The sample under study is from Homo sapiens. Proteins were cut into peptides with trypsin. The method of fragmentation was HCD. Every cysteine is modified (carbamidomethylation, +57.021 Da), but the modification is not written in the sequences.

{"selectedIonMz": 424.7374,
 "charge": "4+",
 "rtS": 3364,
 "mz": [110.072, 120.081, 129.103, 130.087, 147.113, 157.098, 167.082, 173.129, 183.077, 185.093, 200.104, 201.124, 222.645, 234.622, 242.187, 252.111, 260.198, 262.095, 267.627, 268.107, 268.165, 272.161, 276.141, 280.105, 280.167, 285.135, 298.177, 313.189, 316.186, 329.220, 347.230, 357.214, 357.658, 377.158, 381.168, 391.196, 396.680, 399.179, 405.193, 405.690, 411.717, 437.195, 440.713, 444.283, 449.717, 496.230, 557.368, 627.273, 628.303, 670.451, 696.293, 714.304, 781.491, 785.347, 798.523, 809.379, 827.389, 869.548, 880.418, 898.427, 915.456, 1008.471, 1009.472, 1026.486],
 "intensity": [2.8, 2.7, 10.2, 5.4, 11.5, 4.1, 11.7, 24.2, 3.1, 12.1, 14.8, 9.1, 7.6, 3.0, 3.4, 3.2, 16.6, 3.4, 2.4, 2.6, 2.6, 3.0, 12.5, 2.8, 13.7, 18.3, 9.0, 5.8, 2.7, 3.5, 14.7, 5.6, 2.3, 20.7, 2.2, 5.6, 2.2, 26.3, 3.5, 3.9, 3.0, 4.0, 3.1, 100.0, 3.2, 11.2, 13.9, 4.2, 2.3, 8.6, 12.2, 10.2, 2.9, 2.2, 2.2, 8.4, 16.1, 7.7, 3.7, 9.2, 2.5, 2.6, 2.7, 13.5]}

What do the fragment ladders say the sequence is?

Neutral mass 1694.920 Da (precursor m/z 424.7374, 4+).

y series | from C-terminus | start H2O + H+ (19.018):
y1 147.113: +128.095 = K
y2 260.198: +113.085 = L/I
y3 347.230: +87.032 = S
y4 444.283: +97.053 = P
y5 557.368: +113.085 = L/I
y6 670.451: +113.083 = L/I
y8 869.548: +199.097 = a gap that may be A + Q (this step gives no order)
Gap between the last y ion and the whole peptide (MH+): 826.38 = an open gap

From a start of one proton (1.007), the b ions read from the N-terminal end:
b2 285.135: +284.128 = a gap that may be F + H (this step gives no order)
b3 399.179: +114.044 = N
b4 496.230: +97.051 = P
b5 627.273: +131.043 = M
b6 714.304: +87.031 = S
b7 827.389: +113.085 = L/I
b8 898.427: +71.038 = A
b9 1026.486: +128.059 = Q

These steps get as far as <gap 284.128>NPMSLAQLLPSLK, leaving the gaps open. Mass does not tell L from I, so L stands for either.

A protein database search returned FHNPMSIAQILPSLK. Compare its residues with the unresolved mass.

284.128 Da is FH, whose residues add up to 284.127.
Total: 1694.918 Da calculated, 1694.920 Da from the precursor.

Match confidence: very strong, 99%
Annotated peaks:
147.113,y1
260.198,y2
347.230,y3
444.283,y4
222.645,y4++
557.368,y5
670.451,y6
869.548,y8
285.135,b2
399.179,b3
496.230,b4
627.273,b5
714.304,b6
357.658,b6++
827.389,b7
898.427,b8
449.717,b8++
1026.486,b9
129.103,y1-H2O
130.087,y1-NH3
242.187,y2-H2O
329.220,y3-H2O
781.491,y7-NH3
381.168,b3-H2O
696.293,b6-H2O
809.379,b7-H2O
405.193,b7-H2O++
405.690,b7-NH3++
880.418,b8-H2O
440.713,b8-H2O++
1008.471,b9-H2O
157.098,PS-CO internal
167.082,PS-H2O internal
173.129,SI-CO internal
185.093,PS internal
200.104,AQ internal
201.124,SI internal
252.111,HN internal
272.161,SIA internal
280.167,LPS-H2O internal
298.177,LPS internal
313.189,IAQ internal
110.072,immonium H
120.081,immonium F
1009.472,b9-H2O M+1